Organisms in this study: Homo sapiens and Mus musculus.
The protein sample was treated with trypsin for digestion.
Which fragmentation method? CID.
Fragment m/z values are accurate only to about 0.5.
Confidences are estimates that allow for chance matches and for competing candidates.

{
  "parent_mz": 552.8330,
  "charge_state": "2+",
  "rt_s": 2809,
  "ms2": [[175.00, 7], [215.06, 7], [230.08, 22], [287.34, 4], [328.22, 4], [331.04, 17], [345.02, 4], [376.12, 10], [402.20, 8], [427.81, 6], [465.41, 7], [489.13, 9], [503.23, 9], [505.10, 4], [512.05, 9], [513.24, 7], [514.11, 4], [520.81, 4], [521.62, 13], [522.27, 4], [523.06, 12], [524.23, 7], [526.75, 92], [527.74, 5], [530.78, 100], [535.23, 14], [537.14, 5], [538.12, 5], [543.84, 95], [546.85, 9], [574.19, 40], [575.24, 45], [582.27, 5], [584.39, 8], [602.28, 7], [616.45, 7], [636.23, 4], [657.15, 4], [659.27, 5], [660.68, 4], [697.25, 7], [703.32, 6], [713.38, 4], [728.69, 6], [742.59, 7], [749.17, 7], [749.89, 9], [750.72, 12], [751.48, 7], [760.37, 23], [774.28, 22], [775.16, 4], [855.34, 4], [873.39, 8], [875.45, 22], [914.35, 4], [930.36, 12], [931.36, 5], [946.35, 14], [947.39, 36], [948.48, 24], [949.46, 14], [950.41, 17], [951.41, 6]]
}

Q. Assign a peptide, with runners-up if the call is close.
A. (tmt)-TASIGTLGR
How sure: 99%

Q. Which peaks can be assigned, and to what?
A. 175.00: y1 | 331.04: b1 | 345.02: y3 | 402.20: b2 | 489.13: b3 | 503.23: y5 | 543.84: precursor-H2O 2+ | 574.19: a4 | 602.28: b4 | 659.27: b5 | 703.32: y7 | 760.37: b6 | 774.28: y8 | 775.16: y8 iso1 | 855.34: b7-H2O | 873.39: b7 | 930.36: b8 | 931.36: b8 iso1

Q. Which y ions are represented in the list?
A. y1, y3, y5, y7 and y8.